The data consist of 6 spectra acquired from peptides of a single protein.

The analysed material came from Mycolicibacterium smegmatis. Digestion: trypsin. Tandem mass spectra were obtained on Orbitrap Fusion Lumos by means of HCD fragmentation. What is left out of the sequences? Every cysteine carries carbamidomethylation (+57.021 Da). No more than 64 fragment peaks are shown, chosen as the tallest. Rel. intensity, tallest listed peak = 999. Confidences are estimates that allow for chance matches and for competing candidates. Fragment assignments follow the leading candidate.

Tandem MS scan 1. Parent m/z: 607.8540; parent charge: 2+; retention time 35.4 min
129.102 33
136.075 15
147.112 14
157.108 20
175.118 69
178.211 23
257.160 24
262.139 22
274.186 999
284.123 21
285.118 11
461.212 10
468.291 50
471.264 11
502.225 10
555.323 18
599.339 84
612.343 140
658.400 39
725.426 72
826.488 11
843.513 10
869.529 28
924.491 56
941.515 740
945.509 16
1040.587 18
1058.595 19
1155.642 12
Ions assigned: y1 (175.118) | y2 (274.186) | y9 (945.509) | y10 (1058.595) | b6 (658.400) | b8 (826.488) | b9 (941.515) | b9++ (471.264) | b10 (1040.587) | y1-H2O (157.108) | y2-NH3 (257.160) | b9-NH3 (924.491) | p-NH3++ (599.339) | internal-PAD (284.123)
Leading candidate: RLAGFLPADVR (very high, 99%)
Further peaks fit a co-eluting peptide: AGSSWLGSPPVR (2+, m/z 607.32): y4 (468.291) | y5 (555.323) | y6 (612.343) | y7 (725.426)

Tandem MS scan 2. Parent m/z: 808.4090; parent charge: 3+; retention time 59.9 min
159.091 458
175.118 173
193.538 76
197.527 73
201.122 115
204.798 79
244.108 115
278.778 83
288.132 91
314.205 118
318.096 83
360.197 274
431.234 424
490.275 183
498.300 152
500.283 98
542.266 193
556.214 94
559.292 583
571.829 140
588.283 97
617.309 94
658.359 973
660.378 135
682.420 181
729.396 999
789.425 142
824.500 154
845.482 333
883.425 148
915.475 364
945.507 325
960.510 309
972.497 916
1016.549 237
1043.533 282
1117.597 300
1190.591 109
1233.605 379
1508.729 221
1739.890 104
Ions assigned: y1 (175.118) | y3 (360.197) | y4 (431.234) | y5 (559.292) | y6 (658.359) | y7 (729.396) | y8 (915.475) | y9 (972.497) | y10 (1043.533) | y11 (1190.591) | b4 (498.300) | b6 (682.420) | b7 (845.482) | b8 (960.510) | b11 (1233.605) | b11++ (617.309) | b14 (1508.729) | b16++ (883.425) | y5-NH3 (542.266) | internal-GW (244.108) | imm. W (159.091)
Leading candidate: LRLDIAYDGTDFAGWAVQAGQR (very high, 99%)
Further peaks fit a co-eluting peptide: TVLWTAGVEAVPFAR (2+, m/z 808.94): b2 (201.122) | b3 (314.205) | y4 (490.275) | b4 (500.283) | y6 (660.378) | y7 (789.425) | y9 (945.507) | y10 (1016.549) | y11 (1117.597)

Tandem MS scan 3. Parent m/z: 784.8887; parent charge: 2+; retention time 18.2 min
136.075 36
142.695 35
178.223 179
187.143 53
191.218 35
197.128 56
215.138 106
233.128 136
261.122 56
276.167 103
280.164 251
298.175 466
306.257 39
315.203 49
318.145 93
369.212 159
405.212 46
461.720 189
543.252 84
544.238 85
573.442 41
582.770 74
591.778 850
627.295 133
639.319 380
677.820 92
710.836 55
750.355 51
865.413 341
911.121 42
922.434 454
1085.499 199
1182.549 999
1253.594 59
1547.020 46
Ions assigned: y2 (276.167) | y3 (405.212) | y5 (639.319) | y7 (865.413) | y8 (922.434) | y8++ (461.720) | y9 (1085.499) | y9++ (543.252) | y10 (1182.549) | y10++ (591.778) | y11 (1253.594) | y11++ (627.295) | y12++ (677.820) | b2 (215.138) | y6-H2O (750.355) | y10-H2O++ (582.770) | b2-H2O (197.128) | b3-H2O (298.175) | b4-H2O (369.212) | a2 (187.143) | internal-PY-CO (233.128) | internal-PY (261.122) | internal-PYG (318.145) | internal-PYGPE (544.238) | imm. Y (136.075)
Leading candidate: LTTAPYGPEPHETR (very high, 99%)

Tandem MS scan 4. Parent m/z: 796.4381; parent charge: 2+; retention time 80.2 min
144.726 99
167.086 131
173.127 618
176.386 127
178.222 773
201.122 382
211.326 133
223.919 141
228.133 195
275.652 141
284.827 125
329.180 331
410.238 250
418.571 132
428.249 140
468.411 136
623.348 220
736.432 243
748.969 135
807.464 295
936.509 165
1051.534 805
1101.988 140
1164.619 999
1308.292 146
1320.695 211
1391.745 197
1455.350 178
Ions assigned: y5 (623.348) | y6 (736.432) | y7 (807.464) | y8 (936.509) | y9 (1051.534) | y10 (1164.619) | y13 (1391.745) | b2 (201.122) | b4 (329.180) | b5 (428.249) | b5-H2O (410.238) | a2 (173.127) | internal-VAG (228.133)
Leading candidate: TVAGVIDEALTTVFR (very high, 99%)

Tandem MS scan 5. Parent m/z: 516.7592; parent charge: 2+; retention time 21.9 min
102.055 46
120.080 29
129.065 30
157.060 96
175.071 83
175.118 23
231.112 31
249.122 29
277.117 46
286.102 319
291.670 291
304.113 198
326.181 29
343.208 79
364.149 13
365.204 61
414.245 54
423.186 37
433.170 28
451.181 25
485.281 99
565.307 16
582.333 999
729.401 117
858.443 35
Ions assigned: y1 (175.118) | y3 (343.208) | y4 (414.245) | y5 (485.281) | y6 (582.333) | y6++ (291.670) | y7 (729.401) | y7++ (365.204) | y8 (858.443) | b2 (175.071) | b3 (304.113) | b4 (451.181) | y3-NH3 (326.181) | y6-NH3 (565.307) | b2-H2O (157.060) | b3-H2O (286.102) | b4-H2O (433.170) | a4 (423.186) | internal-EF-CO (249.122) | internal-EF (277.117) | internal-SEF (364.149) | imm. E (102.055) | imm. F (120.080)
Leading candidate: SSEFPAAPAR (very high, 99%)

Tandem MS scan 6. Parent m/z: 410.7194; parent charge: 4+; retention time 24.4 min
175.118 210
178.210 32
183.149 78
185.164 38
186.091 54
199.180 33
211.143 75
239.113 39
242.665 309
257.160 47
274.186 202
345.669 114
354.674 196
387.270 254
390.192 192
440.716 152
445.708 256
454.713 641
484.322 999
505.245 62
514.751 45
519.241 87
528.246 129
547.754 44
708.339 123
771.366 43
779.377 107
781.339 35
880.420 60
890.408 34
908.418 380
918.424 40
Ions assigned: y1 (175.118) | y2 (274.186) | y3 (387.270) | y4 (484.322) | y4++ (242.665) | b2 (239.113) | b6 (708.339) | b6++ (354.674) | b7 (779.377) | b7++ (390.192) | b8 (908.418) | b8++ (454.713) | b9++ (528.246) | y2-NH3 (257.160) | b6-H2O++ (345.669) | b8-H2O (890.408) | b8-H2O++ (445.708) | b9-H2O++ (519.241) | a8 (880.420) | internal-PL-CO (183.149) | internal-PL (211.143)
Leading candidate: HTRPTDAEFTPLVR (very high, 99%)

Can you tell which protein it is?
tRNA pseudouridine synthase A (truA, I7FGI9).

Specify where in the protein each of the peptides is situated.
LRLDIAYDGTDFAGWAVQAGQR (24-45), TVAGVIDEALTTVFR (46-60), HTRPTDAEFTPLVR (98-111), RLAGFLPADVR (112-122), LTTAPYGPEPHETR (148-161), SSEFPAAPAR (260-269).

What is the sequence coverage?
The sequence coverage is 86 of 302 residues, equal to 28%.